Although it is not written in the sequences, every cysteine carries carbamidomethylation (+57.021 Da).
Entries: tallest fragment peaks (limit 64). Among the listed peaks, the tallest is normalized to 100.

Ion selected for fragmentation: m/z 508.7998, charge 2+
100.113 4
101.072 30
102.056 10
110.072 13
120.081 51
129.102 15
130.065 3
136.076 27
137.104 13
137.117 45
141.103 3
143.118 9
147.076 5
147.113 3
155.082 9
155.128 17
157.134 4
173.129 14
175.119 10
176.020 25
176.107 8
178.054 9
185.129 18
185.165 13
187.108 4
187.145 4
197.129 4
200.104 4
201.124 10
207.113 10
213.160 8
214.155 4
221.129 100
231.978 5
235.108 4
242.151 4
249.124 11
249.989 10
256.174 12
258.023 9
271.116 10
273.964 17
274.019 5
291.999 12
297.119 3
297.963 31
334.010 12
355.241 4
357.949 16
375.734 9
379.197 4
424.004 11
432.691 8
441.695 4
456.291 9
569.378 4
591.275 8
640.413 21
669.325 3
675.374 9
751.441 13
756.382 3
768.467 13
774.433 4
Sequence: TFQAITVTK[Label:13C(6)15N(2)]
Est. probability: 99%
Chemical formula: C40[13C]6H77N9[15N]2O14
Error: +5.6 ppm
Explained intensity: 43%
Backbone bonds with an ion: 7 of 8
From protein: Alpha-fetoprotein (AFP, P02771)
Location: 234-242
Labelled peaks: imm. Q 101.072, imm. F 120.081, y1-H2O 137.117, y1 155.128, a2 221.129, b2 249.124, y2 256.174, y3 355.241, y7-H2O^2 375.734, y4 456.291, y5 569.378, y6 640.413, y7-NH3 751.441, y7 768.467

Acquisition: Experimental condition: organism: Homo sapiens; hepatitis C virus; strain: Huh7.5; material: cell lysate streptavidin pull-down; extract: biotinylated proteins, streptavidin enrichment, in-gel trypsin digest. Peptides were produced with trypsin as the protease. Note that the data were acquired on Q Exactive with HCD fragmentation.